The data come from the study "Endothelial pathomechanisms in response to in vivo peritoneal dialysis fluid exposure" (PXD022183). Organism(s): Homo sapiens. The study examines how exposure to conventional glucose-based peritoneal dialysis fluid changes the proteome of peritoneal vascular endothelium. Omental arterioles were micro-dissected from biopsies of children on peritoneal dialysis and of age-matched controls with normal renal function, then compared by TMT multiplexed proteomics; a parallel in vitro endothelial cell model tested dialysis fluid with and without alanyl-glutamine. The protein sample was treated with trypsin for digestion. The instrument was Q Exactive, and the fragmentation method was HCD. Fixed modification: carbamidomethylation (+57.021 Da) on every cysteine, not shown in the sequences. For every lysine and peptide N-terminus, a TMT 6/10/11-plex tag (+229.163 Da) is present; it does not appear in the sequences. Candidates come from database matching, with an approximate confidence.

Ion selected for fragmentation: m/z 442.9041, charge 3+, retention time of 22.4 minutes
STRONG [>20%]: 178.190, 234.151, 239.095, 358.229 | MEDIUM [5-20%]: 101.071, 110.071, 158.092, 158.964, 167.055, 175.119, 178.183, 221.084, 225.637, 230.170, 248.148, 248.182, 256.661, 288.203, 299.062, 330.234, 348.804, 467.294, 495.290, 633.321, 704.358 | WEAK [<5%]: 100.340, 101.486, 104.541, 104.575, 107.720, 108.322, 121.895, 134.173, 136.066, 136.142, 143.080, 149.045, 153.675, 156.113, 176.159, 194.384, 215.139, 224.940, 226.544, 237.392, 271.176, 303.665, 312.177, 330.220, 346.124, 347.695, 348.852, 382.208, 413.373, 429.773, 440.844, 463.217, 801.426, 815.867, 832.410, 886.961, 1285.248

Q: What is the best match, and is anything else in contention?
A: QHQASEEIR, probability 0.99

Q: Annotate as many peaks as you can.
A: {"b1": 358.23, "Imm-H": 110.07, "y1": 175.12, "y6": 704.36, "y2": 288.20, "b2": 495.29, "y5": 633.32, "a1": 330.23, "intact tag": 230.17, "b2^2+": 248.15, "Imm-Q": 101.07, "a2": 467.29, "y1-NH3": 158.09, "b3^2+": 312.18, "b5-H2O^2+": 382.21, "b3-NH3^2+": 303.67, "y7": 832.41, "b4^2+": 347.70, "internal SEE": 346.12, "y2-NH3": 271.18}